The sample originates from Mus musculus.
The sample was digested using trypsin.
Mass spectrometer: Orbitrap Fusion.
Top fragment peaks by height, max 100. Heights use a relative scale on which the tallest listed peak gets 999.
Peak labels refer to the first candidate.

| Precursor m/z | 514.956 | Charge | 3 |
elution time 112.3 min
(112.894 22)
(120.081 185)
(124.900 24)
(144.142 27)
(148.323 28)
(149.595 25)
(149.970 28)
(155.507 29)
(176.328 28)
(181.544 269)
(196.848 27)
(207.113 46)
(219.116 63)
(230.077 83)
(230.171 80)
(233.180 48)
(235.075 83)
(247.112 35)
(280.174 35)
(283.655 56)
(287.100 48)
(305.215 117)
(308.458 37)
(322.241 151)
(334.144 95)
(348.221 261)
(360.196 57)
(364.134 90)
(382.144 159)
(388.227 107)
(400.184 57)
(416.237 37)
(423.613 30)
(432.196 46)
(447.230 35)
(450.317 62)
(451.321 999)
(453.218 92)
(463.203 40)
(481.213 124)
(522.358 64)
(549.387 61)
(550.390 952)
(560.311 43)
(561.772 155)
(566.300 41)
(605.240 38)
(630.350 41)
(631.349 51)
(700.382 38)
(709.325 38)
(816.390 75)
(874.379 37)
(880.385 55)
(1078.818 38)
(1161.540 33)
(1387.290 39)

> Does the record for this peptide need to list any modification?
Yes, specifically oxidation on M3 and a TMTpro tag on K11.

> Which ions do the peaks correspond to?
immonium F 120.081
a2 207.113
internal M[Oxidation]V-CO 219.116
internal DN 230.077
internal SM[Oxidation] 235.075
internal M[Oxidation]V 247.112
internal DNG 287.100
intact tag 305.215
internal SM[Oxidation]V 334.144
internal M[Oxidation]VI 360.196
b3-H2O 364.134
b3 382.144
internal IDNG 400.184
internal SM[Oxidation]VI 447.230
y1 451.321
a4 453.218
b4-H2O 463.203
b4 481.213
y2 550.390
b6 709.325
b8-CH4SO 816.390
b8 880.385

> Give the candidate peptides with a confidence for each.
FSM[Oxidation]VIDNGIVK[TMTpro] 99%

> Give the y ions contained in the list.
y1 and y2.